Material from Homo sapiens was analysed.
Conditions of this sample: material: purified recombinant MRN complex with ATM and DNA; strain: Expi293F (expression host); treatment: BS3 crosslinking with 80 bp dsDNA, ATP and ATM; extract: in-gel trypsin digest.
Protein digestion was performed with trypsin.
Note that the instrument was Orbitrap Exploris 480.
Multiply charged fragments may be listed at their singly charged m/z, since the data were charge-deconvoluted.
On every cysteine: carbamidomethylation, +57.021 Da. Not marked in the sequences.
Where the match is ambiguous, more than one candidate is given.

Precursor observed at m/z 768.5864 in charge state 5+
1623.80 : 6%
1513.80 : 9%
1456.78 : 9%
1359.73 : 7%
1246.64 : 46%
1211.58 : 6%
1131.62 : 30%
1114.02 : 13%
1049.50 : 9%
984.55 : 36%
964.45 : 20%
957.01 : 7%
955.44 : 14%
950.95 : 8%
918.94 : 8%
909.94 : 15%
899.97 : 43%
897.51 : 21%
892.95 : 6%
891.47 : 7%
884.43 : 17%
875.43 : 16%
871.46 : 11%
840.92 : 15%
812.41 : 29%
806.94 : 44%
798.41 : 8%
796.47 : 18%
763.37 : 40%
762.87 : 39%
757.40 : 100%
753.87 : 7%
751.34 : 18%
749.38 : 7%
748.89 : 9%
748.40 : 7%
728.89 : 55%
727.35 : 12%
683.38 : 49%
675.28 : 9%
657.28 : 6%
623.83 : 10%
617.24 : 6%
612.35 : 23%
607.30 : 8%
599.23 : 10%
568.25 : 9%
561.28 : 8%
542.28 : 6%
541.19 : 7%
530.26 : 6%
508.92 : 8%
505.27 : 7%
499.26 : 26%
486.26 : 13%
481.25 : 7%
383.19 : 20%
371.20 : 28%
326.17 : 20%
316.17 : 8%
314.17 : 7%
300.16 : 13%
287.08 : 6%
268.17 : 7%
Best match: MAIN[+0.9840]HTGEKEVLEAVGSCLGEVGPIDFSTIAIQHSK, probability 95%
Calculated mass: 3837.8917 Da
Mass error: +1.0 ppm
Bond coverage: 24 of 35
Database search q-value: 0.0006
Organism: Homo sapiens
Precursor neutral mass: 3837.896 Da
Annotation: y14^2 757.40; y13^2 728.89; y6 683.38; y11 1246.64; y15^2 806.94; y17^2 899.97; b14^2+i 763.37; b14^2 762.87; y9 984.55; y10 1131.62; b15^2 812.41; y3 371.20; y4 499.26; y5 612.35; y8 897.51; b18^2 964.45; internal EVGP 383.19; internal PID 326.17; y7 796.47; b17^2 884.43; b17-H2O^2 875.43; b16^2 840.92; b18-H2O^2 955.44; internal AIN[+0.9840] 300.16; b21^2 1114.02; y13^3 486.26; b13^2 727.35; y16^2 871.46; y11^2 623.83; y14-NH3^2 748.89; y13 1456.78; b5 568.25; y14 1513.80; b20^2 1049.50; b14^3 508.92; b3 316.17; y14-H2O^2 748.40; y12 1359.73; b14-H2O^2 753.87; y14^3 505.27; internal LEA 314.17; internal GPI 268.17; y4-H2O 481.25; b11 1211.58; b15 1623.80